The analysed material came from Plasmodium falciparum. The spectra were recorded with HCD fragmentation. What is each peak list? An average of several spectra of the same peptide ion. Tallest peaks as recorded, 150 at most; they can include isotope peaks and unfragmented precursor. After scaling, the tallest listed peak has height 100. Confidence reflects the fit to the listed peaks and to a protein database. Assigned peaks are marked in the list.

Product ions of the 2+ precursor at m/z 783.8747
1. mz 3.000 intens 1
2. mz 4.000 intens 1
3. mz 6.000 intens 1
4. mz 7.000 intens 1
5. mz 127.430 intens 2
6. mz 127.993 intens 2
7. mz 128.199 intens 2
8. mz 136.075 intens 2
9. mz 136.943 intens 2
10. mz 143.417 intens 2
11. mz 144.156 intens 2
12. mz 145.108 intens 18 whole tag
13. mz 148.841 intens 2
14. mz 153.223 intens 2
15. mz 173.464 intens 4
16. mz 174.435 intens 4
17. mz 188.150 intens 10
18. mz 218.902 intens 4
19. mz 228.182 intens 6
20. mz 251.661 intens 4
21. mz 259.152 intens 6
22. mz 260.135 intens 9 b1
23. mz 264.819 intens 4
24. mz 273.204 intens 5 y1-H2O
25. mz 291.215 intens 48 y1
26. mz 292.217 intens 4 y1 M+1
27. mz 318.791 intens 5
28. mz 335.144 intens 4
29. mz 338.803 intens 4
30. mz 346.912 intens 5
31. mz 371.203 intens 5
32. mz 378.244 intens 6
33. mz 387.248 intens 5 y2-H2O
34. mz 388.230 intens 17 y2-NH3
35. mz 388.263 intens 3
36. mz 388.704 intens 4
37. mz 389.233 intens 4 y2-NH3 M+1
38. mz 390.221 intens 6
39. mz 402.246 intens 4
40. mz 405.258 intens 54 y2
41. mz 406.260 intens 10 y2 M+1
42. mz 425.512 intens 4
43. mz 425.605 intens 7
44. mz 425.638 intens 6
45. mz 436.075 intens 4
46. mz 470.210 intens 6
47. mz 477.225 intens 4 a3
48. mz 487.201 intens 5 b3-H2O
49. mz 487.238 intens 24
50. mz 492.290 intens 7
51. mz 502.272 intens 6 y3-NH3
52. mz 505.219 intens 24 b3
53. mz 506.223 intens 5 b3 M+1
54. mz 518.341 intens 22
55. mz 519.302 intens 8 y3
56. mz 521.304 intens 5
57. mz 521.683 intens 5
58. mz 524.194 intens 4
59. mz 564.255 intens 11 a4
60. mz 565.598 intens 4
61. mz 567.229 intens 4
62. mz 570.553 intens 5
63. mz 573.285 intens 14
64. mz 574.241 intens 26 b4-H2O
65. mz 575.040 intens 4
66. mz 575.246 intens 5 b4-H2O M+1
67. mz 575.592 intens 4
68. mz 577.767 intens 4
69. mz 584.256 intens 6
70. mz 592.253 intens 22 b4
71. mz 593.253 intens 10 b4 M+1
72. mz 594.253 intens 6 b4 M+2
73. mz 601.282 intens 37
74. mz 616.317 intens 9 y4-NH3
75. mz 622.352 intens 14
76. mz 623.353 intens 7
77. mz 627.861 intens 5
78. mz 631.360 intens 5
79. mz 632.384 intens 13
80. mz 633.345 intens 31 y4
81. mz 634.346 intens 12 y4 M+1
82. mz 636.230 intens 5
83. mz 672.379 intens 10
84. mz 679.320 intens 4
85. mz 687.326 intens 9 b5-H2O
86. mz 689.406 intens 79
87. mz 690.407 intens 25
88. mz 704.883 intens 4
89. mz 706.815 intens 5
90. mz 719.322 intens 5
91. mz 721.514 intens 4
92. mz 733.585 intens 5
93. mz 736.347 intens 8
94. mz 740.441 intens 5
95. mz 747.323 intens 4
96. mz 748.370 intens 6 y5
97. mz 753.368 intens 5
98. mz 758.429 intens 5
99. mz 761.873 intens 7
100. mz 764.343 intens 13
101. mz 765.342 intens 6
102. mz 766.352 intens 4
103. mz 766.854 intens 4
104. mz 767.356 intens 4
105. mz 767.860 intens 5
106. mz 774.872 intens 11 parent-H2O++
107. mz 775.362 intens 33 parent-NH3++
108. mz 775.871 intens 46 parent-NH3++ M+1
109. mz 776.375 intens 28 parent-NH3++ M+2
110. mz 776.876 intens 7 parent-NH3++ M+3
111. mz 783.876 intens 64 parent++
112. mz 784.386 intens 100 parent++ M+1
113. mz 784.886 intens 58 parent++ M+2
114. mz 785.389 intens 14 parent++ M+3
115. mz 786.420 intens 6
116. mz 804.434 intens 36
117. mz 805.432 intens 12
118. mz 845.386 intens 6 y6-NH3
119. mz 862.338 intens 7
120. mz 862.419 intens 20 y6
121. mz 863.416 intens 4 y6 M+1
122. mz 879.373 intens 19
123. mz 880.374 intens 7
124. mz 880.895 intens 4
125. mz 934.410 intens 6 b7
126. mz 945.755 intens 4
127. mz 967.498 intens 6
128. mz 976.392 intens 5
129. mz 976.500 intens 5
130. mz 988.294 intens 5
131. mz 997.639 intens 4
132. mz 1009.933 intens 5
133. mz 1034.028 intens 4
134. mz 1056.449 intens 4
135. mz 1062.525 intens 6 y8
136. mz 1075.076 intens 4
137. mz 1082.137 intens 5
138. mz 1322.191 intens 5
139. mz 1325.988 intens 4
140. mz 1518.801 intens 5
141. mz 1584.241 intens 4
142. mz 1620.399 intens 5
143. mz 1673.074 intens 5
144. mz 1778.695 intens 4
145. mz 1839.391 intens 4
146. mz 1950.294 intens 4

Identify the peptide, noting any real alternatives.
[iTRAQ4plex]-DMNSINDNNNK[iTRAQ4plex] [secure, 99%]

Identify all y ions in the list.
y1, y2, y3, y4, y5, y6 and y8.

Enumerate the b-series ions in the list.
b1, b3, b4 and b7.

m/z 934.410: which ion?
The peak at m/z 934.410 belongs to b7, i.e. the first 7 residues (DMNSIND), charge 1+.